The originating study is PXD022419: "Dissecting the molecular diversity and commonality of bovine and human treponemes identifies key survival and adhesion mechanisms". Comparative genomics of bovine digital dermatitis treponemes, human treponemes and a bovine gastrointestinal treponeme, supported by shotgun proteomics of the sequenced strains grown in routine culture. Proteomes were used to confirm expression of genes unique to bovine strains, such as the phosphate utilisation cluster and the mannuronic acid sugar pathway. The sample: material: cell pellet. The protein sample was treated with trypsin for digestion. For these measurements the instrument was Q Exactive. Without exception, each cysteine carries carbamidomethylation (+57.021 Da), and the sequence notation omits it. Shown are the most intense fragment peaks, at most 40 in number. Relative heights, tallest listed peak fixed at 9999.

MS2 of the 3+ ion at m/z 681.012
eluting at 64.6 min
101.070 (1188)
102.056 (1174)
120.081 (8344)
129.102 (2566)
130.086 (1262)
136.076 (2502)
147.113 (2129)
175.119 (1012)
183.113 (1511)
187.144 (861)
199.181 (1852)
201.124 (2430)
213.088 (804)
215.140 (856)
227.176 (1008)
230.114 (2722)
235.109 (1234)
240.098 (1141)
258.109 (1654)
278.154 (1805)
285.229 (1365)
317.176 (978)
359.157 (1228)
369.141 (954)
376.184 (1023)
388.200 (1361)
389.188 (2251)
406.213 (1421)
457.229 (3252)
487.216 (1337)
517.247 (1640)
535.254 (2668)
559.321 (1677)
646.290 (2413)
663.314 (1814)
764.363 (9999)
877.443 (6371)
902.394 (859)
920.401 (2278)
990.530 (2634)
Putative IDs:
1. LDFSSETGTLLITQEQMK: very high
Formula: C88H145N21O32S
Monoisotopic mass: 2040.0085 Da
Matched intensity: 83%
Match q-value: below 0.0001
Protein: Uncharacterized protein (HMPREF9195_00511, A0AA87TFP7)
Location: 188-205
Residues whose order the peaks leave open: L1-F3, S4-L10
Annotation: 147.113 y1, 278.154 y2, 406.213 y3, 535.254 y4, 663.314 y5, 764.363 y6, 877.443 y7, 990.530 y8, 376.184 b3, 129.102 y1-H2O, 130.086 y1-NH3, 388.200 y3-H2O, 389.188 y3-NH3, 517.247 y4-H2O, 646.290 y5-NH3, 920.401 b9-H2O, 201.124 a2, 187.144 int. TL-CO, 199.181 int. LL-CO, 215.140 int. TL, 227.176 int. LL, 230.114 int. TQ, 235.109 int. FS, 240.098 int. QE-H2O, 258.109 int. QE, 359.157 int. TQE, 487.216 int. TQEQ, 101.070 Q immonium, 102.056 E immonium, 120.081 F immonium